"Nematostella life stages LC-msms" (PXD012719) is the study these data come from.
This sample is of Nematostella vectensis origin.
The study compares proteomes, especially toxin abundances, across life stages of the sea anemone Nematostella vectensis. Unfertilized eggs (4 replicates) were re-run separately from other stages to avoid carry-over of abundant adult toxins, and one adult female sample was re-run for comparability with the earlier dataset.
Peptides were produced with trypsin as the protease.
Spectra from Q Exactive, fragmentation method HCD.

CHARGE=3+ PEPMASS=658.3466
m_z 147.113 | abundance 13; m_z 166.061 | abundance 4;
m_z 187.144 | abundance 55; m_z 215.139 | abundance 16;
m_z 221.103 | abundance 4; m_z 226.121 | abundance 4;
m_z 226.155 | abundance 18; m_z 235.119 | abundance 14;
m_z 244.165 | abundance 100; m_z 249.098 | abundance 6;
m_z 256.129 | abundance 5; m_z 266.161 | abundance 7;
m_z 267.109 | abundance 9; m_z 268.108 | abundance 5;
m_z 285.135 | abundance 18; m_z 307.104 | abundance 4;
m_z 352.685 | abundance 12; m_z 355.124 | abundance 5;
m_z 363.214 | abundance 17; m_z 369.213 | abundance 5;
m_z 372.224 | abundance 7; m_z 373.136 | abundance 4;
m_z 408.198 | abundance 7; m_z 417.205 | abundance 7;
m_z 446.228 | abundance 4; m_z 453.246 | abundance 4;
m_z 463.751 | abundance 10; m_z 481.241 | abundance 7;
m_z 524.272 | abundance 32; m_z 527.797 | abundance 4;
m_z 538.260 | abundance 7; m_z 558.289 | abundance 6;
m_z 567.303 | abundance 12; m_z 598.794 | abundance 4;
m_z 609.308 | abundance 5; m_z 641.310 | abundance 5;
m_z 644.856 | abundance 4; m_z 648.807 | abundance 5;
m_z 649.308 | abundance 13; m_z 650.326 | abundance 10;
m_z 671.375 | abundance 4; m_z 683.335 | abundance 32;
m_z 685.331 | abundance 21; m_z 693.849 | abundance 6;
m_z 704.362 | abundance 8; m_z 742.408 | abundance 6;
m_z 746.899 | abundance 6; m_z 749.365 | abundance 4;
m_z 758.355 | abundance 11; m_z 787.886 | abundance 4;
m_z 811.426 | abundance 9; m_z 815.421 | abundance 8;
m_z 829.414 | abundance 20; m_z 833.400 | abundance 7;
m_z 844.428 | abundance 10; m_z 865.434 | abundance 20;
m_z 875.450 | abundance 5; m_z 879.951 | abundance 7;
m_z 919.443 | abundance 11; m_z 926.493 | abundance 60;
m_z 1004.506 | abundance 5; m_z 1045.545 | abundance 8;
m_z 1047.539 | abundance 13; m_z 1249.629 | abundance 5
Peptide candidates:
1. TIEHGFPHKPSALAQDPK | 0.99
Modified residues: none | Chemical formula: C89H137N25O26 | Precursor error: +0.7 ppm | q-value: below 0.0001 | Protein: Lethal giant larvae homologue 2 domain-containing protein (NEMVEDRAFT_v1g85009, A7RKR7) | Organism: Nematostella vectensis | Measured neutral mass: 1972.018 Da | Order taken from the database: T1-I2, P7-H8, P10-S11, A14-D16
Fragment matches: y1 147.11 | a2 187.14 | b2 215.14 | y2-H2O 226.16 | int(PH) 235.12 | y2 244.17 | int(EH-H2O) 249.10 | int(PSA) 256.13 | int(HK) 266.16 | int(EH) 267.11 | int(PHK) 363.21 | int(PSAL) 369.21 | a4 453.25 | y9++ 463.75 | b4 481.24 | b9++ 524.27 | y10++ 527.80 | b5 538.26 | y5 558.29 | y12++ 644.86 | y6 671.38 | b6 685.33 | y7 742.41 | y14++ 746.90 | y8-H2O 811.43 | y15++ 815.42 | b16++ 865.43 | y16++ 879.95 | b8 919.44 | y9 926.49 | b9 1047.54